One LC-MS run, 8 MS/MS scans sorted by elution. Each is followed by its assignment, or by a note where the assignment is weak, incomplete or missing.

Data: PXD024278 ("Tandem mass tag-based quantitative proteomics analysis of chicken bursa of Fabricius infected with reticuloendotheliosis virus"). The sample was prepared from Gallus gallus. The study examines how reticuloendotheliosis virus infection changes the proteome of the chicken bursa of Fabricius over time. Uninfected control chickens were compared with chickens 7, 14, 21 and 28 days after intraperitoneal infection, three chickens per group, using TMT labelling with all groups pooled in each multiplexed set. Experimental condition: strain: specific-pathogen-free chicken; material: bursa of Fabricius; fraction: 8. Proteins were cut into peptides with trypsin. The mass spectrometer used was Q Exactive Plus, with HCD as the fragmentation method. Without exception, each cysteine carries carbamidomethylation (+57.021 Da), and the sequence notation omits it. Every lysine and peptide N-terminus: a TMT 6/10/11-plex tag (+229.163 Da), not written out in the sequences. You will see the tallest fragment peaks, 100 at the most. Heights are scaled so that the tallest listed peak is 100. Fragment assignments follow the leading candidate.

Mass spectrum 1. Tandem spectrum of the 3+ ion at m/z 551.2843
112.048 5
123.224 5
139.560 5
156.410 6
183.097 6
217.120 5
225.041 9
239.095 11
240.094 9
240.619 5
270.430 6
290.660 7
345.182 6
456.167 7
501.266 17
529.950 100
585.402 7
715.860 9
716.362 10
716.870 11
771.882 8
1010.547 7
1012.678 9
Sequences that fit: no confident match
Precursor neutral mass: 1650.831 Da

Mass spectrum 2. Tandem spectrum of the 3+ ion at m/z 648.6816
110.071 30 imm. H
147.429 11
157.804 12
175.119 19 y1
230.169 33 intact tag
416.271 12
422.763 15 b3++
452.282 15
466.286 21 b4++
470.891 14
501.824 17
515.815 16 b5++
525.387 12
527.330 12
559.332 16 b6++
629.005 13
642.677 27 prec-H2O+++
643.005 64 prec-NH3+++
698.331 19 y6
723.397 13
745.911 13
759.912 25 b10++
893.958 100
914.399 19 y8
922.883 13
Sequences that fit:
  QKESVSESGQHNR (prob. 90%)
Intensity explained: 54%
Species: Gallus gallus
Precursor neutral mass: 1943.023 Da

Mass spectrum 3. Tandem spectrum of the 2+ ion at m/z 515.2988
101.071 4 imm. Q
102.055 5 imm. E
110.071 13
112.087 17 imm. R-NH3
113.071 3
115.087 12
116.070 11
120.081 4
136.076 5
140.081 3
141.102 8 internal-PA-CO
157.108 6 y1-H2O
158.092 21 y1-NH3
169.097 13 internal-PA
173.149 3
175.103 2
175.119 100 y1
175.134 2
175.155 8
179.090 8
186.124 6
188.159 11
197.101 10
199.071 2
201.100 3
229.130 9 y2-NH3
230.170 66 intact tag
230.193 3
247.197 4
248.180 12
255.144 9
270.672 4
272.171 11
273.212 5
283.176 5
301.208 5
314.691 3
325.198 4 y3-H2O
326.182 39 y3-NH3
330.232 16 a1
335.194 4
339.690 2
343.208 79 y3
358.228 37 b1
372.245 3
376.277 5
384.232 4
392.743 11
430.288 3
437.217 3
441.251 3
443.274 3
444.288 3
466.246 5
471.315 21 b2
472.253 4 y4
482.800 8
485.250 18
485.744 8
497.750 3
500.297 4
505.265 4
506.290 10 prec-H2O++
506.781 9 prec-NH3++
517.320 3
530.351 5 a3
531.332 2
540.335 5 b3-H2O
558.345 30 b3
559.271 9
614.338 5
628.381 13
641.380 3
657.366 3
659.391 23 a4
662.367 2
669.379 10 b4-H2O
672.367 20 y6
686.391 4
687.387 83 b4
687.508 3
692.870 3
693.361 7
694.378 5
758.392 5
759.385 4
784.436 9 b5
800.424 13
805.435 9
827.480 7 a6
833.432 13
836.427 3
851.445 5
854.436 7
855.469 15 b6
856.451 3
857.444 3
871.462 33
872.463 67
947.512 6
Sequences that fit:
  QLSEPAR (prob. 80%)
Precursor neutral mass: 1028.583 Da

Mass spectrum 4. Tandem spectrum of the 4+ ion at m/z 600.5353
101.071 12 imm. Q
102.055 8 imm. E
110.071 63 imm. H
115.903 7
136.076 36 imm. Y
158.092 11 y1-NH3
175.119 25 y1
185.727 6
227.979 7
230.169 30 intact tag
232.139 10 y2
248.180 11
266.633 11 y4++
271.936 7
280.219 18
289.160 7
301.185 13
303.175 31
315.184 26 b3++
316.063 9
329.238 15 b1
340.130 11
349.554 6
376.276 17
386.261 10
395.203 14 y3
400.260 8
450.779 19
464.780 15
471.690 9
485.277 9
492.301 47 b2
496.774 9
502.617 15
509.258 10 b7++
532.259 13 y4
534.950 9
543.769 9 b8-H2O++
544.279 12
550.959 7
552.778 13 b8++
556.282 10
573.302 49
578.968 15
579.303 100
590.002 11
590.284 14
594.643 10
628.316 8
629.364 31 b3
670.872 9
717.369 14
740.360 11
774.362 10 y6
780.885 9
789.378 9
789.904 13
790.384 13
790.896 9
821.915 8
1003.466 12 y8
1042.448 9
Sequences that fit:
  VYHVSSDSYETQNQHYGR (prob. 99%)
Intensity explained: 41%
Precursor neutral mass: 2398.112 Da

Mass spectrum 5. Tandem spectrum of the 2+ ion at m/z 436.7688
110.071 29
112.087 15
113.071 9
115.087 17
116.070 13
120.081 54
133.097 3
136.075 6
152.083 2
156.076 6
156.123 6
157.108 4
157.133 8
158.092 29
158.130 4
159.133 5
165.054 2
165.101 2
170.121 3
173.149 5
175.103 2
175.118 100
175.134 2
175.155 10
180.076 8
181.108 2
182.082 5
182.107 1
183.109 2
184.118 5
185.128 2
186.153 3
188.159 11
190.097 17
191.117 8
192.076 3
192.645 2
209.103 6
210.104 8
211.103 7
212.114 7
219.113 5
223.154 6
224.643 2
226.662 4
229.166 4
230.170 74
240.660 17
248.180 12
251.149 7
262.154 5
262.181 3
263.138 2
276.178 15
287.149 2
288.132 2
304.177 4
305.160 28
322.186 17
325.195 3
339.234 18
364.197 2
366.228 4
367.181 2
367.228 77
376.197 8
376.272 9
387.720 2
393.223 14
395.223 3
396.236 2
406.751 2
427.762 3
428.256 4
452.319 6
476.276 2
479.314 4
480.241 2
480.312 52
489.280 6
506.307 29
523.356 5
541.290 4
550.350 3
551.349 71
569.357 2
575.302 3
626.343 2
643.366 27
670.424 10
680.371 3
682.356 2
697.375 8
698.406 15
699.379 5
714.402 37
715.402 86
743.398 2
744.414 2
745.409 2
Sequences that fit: no confident match
Precursor neutral mass: 871.523 Da

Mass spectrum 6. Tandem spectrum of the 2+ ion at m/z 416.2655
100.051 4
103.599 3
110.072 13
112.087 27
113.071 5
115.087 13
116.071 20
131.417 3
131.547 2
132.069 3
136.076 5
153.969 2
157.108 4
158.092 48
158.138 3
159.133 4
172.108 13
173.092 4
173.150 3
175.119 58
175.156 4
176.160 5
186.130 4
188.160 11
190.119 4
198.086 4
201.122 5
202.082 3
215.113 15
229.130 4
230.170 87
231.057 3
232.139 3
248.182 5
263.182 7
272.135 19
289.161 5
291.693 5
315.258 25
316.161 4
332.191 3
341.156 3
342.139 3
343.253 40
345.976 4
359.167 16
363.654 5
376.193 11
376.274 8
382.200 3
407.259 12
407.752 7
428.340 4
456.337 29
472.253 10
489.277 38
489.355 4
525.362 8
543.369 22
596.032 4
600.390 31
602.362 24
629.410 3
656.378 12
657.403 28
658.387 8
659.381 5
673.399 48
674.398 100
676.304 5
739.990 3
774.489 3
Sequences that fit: not identified
Precursor neutral mass: 830.516 Da

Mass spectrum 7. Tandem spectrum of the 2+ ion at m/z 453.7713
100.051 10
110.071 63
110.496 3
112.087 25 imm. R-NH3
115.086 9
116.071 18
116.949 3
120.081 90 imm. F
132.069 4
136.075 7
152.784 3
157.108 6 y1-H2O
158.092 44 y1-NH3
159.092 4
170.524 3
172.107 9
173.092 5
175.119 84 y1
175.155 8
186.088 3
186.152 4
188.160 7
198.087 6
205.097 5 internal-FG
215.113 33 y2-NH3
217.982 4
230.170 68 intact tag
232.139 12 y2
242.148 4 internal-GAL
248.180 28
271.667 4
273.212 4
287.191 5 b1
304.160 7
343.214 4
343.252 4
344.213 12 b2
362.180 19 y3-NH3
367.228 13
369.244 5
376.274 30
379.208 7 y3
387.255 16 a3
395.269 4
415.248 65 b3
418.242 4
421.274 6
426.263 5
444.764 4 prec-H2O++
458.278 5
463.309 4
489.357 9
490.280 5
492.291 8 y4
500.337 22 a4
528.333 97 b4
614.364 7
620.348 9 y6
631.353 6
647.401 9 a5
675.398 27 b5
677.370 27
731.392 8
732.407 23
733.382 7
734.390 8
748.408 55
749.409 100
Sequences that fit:
  GGALFGR (prob. 85%)
Intensity explained: 55%
Species: Gallus gallus
Precursor neutral mass: 905.528 Da

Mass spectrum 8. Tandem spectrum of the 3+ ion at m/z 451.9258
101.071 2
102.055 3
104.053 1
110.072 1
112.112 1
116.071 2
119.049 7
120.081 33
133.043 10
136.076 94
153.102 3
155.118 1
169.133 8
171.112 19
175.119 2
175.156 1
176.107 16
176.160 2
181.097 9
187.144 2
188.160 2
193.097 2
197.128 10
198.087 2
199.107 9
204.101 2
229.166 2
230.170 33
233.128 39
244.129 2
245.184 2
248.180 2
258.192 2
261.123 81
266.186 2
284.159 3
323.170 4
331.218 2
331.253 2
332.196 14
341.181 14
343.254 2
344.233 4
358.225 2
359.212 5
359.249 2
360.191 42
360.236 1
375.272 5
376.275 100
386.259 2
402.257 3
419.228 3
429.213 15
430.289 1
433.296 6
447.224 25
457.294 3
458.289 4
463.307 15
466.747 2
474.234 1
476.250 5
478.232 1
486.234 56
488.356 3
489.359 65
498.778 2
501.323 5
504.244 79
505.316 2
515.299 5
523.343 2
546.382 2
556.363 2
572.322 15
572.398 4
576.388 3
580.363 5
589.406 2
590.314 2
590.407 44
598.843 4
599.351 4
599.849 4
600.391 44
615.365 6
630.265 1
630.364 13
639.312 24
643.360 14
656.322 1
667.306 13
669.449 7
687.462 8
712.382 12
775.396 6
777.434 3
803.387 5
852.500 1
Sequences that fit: none found
Precursor neutral mass: 1352.756 Da